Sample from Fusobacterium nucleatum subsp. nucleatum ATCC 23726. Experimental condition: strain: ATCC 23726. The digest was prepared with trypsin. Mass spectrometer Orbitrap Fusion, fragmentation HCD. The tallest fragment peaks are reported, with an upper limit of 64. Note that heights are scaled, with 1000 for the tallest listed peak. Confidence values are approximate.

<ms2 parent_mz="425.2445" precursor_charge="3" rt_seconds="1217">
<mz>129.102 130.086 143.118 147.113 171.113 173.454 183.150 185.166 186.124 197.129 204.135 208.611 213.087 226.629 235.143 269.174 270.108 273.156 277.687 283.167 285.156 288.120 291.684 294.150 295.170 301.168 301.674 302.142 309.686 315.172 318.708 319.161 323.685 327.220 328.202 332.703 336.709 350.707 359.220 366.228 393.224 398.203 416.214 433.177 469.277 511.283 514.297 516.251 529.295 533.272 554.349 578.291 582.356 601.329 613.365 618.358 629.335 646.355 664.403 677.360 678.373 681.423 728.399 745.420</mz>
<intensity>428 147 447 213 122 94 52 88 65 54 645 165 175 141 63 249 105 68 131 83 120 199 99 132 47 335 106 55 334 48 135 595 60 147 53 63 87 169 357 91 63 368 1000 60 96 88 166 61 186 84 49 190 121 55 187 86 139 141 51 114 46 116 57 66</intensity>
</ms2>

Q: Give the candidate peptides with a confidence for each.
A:
* KKEM(+15.99)IVLPN(+0.98)GK (confidence 99%)

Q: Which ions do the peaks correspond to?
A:
m/z 147.113: y1+
m/z 204.135: y2+
m/z 319.161: y3+
m/z 416.214: y4+
m/z 208.611: y4++
m/z 529.295: y5+
m/z 129.102: b2++
m/z 533.272: b4+
m/z 646.355: b5+
m/z 323.685: b5++
m/z 745.420: b6+
m/z 130.086: y1-NH3+
m/z 186.124: y2-H2O+
m/z 398.203: y4-H2O+
m/z 516.251: b4-NH3+
m/z 629.335: b5-NH3+
m/z 315.172: b5-NH3++
m/z 728.399: b6-NH3+
m/z 469.277: b8-H2O++
m/z 270.108: int PN(+0.98)G